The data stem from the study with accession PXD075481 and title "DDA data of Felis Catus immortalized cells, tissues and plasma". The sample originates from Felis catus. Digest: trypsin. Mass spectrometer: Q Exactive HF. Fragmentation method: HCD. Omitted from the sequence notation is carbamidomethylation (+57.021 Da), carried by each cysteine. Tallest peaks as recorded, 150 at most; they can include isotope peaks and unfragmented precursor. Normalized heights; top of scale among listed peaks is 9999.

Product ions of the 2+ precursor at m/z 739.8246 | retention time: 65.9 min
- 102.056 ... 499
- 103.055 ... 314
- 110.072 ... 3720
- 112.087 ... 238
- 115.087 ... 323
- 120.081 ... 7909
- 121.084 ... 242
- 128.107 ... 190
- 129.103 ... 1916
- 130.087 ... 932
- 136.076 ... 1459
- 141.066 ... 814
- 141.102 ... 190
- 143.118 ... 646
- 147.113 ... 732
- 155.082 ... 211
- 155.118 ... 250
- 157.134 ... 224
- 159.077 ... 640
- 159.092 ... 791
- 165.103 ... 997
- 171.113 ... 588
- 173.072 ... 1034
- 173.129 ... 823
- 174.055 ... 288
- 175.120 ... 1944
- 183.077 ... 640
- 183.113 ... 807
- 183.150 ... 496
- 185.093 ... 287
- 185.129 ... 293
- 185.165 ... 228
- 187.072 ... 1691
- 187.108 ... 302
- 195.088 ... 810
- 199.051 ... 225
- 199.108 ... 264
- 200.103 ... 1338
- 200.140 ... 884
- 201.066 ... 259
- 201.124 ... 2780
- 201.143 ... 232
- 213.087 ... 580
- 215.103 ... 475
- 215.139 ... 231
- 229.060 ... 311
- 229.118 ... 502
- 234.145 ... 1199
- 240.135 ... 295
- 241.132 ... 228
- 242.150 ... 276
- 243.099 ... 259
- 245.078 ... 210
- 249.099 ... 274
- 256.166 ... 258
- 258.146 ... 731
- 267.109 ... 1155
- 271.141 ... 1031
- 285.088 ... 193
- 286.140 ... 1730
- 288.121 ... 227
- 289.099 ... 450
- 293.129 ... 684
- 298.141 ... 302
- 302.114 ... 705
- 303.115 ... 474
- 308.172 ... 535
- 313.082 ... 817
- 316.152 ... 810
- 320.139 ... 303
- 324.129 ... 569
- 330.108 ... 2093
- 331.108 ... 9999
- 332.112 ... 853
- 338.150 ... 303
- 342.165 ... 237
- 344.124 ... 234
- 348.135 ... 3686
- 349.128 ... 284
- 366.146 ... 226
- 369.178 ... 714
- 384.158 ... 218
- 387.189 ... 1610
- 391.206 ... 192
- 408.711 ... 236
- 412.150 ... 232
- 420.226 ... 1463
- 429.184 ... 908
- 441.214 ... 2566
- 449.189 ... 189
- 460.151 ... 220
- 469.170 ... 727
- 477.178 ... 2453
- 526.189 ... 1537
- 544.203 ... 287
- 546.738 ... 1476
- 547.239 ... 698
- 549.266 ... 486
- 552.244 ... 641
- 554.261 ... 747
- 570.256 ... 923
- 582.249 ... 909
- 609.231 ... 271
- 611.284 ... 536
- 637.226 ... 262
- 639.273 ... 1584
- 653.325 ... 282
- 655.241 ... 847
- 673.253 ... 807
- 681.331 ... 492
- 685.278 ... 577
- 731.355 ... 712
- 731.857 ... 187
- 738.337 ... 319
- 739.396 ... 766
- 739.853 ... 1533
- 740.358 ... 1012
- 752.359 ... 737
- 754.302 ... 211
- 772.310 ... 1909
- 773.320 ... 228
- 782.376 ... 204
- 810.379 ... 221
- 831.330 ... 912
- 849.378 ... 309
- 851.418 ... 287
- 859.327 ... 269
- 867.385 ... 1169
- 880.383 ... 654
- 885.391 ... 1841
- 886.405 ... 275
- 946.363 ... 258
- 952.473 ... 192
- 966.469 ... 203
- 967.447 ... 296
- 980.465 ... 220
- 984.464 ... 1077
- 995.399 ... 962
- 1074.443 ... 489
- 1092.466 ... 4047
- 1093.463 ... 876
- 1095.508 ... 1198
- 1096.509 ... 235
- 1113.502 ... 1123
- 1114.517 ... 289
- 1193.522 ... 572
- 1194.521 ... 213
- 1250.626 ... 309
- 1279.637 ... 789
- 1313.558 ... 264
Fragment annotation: [(102.06, "E immonium"), (129.10, "y1-H2O"), (130.09, "y1-NH3"), (147.11, "y1"), (159.08, "a2"), (187.07, "b2"), (258.15, "a3"), (286.14, "b3"), (369.18, "b4-H2O"), (387.19, "b4"), (546.74, "y9++"), (547.24, "y9++ M+1"), (849.38, "y7"), (1074.44, "b10"), (1092.47, "y9"), (1093.46, "y9 M+1"), (1193.52, "y10"), (1194.52, "y10 M+1")]
Leading candidate: DAVTENCVQGEEK 90%
Mods: only the fixed ones; Chemical formula: C58H95N17O26S; Calculated monoisotopic mass: 1477.6355 Da; Observed mass: 1477.635 Da